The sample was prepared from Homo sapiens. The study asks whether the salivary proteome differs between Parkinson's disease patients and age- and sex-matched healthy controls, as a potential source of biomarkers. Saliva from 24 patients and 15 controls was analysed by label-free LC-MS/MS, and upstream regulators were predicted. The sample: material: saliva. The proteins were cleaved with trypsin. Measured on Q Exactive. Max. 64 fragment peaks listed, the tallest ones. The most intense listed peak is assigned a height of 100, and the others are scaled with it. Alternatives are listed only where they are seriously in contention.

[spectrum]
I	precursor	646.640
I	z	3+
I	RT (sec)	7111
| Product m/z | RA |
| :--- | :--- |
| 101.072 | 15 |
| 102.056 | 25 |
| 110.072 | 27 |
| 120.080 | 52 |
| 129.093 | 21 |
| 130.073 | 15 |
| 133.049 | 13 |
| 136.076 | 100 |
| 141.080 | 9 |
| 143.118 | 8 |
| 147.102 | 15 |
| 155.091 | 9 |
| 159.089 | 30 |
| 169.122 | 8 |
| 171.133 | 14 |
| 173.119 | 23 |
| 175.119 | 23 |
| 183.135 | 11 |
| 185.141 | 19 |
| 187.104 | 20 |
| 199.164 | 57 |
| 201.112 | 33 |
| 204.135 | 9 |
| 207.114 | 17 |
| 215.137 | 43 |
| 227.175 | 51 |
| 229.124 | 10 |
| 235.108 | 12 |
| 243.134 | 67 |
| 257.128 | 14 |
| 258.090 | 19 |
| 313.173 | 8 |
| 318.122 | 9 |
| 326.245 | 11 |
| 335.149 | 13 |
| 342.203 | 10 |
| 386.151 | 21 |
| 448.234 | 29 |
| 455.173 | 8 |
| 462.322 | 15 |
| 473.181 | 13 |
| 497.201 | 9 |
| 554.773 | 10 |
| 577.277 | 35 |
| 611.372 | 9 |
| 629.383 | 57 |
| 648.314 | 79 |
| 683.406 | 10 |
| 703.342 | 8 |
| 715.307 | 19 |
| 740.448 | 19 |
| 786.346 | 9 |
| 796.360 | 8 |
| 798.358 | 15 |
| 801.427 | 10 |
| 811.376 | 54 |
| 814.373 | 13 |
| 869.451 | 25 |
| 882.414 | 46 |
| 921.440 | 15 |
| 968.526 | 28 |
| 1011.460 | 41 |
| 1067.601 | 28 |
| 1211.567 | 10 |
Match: LEVPC(+57.02)QSLEAYAELC(+57.02)R
Reliability: near certain, 99%
Modifications: carbamidomethylation on C5 and carbamidomethylation on C15; Monoisotopic mass: 1936.9023 Da; Share of listed intensity explained: 45%; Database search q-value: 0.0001; Protein's organism: Homo sapiens; Observed mass: 1936.898 Da; Residues the ladder does not order: L1-E2, P4-Q6
Explained peaks: [(136.08, "Y immonium"), (648.31, "y5"), (243.13, "b2"), (811.38, "y6"), (882.41, "y7"), (215.14, "a2"), (1011.46, "y8"), (577.28, "y4"), (448.23, "y3"), (102.06, "E immonium"), (175.12, "y1"), (386.15, "internal-PC(+57.02)Q"), (715.31, "internal-PC(+57.02)QSLE"), (101.07, "Q immonium"), (473.18, "internal-PC(+57.02)QS"), (814.37, "b7"), (335.15, "y2"), (1211.57, "y10"), (342.20, "b3"), (318.12, "y2-NH3"), (796.36, "b7-H2O")]